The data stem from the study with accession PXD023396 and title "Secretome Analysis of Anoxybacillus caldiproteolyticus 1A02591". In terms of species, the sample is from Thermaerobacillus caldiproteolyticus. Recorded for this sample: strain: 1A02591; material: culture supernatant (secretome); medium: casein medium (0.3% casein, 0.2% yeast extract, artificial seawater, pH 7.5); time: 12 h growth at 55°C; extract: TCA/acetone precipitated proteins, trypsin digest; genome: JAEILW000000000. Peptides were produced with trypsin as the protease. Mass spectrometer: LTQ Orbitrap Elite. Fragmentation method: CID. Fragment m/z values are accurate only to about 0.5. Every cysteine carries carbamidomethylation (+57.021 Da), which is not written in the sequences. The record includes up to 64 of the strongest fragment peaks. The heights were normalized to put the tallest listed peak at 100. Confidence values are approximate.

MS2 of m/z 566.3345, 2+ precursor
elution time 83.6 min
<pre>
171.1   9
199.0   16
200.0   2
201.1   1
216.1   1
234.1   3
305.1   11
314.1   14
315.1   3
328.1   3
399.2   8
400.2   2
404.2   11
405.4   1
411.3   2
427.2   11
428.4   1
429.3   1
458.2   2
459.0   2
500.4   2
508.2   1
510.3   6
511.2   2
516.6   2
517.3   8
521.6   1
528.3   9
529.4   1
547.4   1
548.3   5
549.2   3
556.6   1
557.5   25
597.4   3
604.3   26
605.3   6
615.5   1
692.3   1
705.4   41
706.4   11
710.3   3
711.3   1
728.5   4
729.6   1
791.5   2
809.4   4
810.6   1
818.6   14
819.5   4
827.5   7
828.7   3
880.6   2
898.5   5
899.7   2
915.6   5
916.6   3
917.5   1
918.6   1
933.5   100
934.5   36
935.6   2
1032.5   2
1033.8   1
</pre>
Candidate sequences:
1) VVDLTSLVASK (firm, 99%)
Modifications: none | Molecular formula: C50H90N12O17 | Bond coverage: 9 of 10 | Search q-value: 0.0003 | Protein: Glyceraldehyde-3-phosphate dehydrogenase (HNR31_000527, A0A7W0BXN5) | Location: 323-333 | Protein's organism: Thermaerobacillus caldiproteolyticus | Measured neutral mass: 1130.654 Da
Labelled peaks:
<pre>
171.1   9 <a2>
199.0   16 <b2>
200.0   2 <unassigned>
201.1   1 <unassigned>
216.1   1 <unassigned>
234.1   3 <y2>
305.1   11 <y3>
314.1   14 <b3>
315.1   3 <unassigned>
328.1   3 <unassigned>
399.2   8 <a4>
400.2   2 <unassigned>
404.2   11 <y4>
405.4   1 <y4 M+1>
411.3   2 <unassigned>
427.2   11 <b4>
428.4   1 <b4 M+1>
429.3   1 <unassigned>
458.2   2 <unassigned>
459.0   2 <unassigned>
500.4   2 <unassigned>
508.2   1 <unassigned>
510.3   6 <b5-H2O>
511.2   2 <b5-H2O M+1>
516.6   2 <unassigned>
517.3   8 <y5>
521.6   1 <unassigned>
528.3   9 <b5>
529.4   1 <b5 M+1>
547.4   1 <unassigned>
548.3   5 <unassigned>
549.2   3 <unassigned>
556.6   1 <unassigned>
557.5   25 <precursor-H2O++>
597.4   3 <b6-H2O>
604.3   26 <y6>
605.3   6 <y6 M+1>
615.5   1 <unassigned>
692.3   1 <unassigned>
705.4   41 <y7>
706.4   11 <y7 M+1>
710.3   3 <b7-H2O>
711.3   1 <b7-H2O M+1>
728.5   4 <b7>
729.6   1 <b7 M+1>
791.5   2 <unassigned>
809.4   4 <b8-H2O>
810.6   1 <b8-H2O M+1>
818.6   14 <y8>
819.5   4 <y8 M+1>
827.5   7 <b8>
828.7   3 <unassigned>
880.6   2 <unassigned>
898.5   5 <b9>
899.7   2 <b9 M+1>
915.6   5 <y9-H2O>
916.6   3 <y9-H2O M+1>
917.5   1 <unassigned>
918.6   1 <unassigned>
933.5   100 <y9>
934.5   36 <y9 M+1>
935.6   2 <unassigned>
1032.5   2 <y10>
1033.8   1 <unassigned>
</pre>